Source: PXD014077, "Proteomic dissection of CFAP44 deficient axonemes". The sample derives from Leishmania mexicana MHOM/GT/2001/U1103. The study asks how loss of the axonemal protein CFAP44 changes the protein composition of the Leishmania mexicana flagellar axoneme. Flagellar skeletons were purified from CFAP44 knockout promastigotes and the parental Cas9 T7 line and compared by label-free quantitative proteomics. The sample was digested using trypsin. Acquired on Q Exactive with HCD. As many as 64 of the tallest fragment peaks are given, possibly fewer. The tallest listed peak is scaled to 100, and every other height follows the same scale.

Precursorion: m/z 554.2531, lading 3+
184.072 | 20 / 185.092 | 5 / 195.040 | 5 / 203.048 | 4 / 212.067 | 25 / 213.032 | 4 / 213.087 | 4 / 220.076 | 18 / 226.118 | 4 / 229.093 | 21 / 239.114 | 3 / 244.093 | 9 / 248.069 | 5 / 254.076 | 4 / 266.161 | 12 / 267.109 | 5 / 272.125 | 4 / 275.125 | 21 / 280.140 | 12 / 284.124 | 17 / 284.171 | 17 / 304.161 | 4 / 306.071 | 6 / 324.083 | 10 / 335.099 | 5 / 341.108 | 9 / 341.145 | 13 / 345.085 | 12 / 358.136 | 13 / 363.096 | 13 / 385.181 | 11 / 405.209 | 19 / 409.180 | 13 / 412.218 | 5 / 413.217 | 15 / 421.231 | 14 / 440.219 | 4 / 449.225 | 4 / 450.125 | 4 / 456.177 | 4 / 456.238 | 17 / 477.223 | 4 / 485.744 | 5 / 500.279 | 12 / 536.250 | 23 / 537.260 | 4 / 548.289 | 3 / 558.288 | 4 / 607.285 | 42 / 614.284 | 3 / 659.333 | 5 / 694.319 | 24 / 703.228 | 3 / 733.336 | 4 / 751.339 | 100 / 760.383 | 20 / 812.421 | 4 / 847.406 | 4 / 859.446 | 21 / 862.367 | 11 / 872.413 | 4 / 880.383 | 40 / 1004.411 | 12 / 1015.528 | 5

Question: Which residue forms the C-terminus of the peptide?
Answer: K, that is, lysine.

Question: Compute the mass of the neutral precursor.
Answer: Multiplying (m/z − 1.00728) by 3 gives a neutral mass of 1659.737 Da.

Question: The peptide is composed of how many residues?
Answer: The peptide is 15 residues long.

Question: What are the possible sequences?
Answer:
- C[Carbamidomethyl]SDPADGVVTTHHHK (near certain, 99%)

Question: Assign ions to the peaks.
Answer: y2 284.171; y3 421.231; y4 558.288; y5 659.333; y6 760.383; y7 859.446; y9 1015.528; b2 248.069; b3 363.096; b7 703.228; y2-H2O 266.161; b3-H2O 345.085; a2 220.076; a3 335.099

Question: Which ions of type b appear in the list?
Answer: b2, b3 and b7.

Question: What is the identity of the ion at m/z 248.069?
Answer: Assignment for m/z 248.069: b2, i.e. the first 2 residues (CS), charge 1+.

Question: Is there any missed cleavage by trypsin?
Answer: Count: 0.

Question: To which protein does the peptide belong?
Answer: Flagellar attachment zone protein 1 conserved domain-containing protein (LMXM_22_1320, E9AVW4), residues 803 to 817.